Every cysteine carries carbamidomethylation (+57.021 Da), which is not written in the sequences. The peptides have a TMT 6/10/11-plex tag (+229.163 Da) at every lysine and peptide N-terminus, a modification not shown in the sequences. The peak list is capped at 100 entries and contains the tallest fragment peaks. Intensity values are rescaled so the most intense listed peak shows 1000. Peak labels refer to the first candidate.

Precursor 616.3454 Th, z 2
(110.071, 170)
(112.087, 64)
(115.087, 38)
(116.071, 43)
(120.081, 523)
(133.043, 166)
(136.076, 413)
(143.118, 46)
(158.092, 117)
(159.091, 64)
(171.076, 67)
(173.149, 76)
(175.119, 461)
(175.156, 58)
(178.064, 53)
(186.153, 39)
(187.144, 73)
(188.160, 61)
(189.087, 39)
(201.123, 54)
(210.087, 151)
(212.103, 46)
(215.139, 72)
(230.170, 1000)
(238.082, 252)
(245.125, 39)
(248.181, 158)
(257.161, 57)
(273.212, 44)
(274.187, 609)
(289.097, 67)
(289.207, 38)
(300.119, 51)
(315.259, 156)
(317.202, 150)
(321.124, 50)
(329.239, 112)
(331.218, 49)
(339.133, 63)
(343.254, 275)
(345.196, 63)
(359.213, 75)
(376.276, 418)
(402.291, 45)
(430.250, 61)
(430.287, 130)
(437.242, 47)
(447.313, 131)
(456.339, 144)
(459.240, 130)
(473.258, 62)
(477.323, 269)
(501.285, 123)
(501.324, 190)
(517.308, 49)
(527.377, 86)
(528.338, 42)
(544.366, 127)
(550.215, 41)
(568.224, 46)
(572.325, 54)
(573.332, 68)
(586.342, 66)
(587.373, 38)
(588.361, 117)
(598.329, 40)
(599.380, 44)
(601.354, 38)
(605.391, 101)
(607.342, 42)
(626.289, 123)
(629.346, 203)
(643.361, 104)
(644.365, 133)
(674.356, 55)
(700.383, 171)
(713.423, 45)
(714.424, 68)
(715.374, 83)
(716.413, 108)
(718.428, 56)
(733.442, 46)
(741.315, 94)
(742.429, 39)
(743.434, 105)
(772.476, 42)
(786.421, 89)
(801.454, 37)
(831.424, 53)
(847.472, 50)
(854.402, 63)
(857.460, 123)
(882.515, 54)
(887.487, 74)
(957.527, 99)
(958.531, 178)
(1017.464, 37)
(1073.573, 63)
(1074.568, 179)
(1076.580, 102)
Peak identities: 175.12 is y1; 517.31 is y5; 887.49 is y8; 345.20 is b1; 473.26 is b2; 586.34 is b3; 715.37 is b4; 786.42 is b5; 857.46 is b6; 158.09 is y1-NH3; 245.13 is y2-NH3; 317.20 is a1; 607.34 is precursor-H2O^2; 112.09 is immonium R-NH3; 230.17 is intact tag
Peptide call: DQIEAALSR
Match confidence: 0.90
Chemical formula: C49[13C]4H91N14[15N]O18; Error: -0.7 ppm; Order not fixed by the main ion series: L7-S8

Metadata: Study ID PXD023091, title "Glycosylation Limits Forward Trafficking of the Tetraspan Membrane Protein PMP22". Sample species: Homo sapiens. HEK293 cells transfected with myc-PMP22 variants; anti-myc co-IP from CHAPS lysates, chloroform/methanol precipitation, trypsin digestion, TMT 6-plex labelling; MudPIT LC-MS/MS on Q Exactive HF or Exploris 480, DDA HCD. Recorded for this sample: strain: HEK293; material: cell lysate; treatment: anti-myc co-immunoprecipitation (PMP22 bait); extract: anti-myc immunoprecipitate; method: TMT 6-plex, MudPIT LC-MS/MS. Protease: trypsin. Precursors were fragmented using HCD.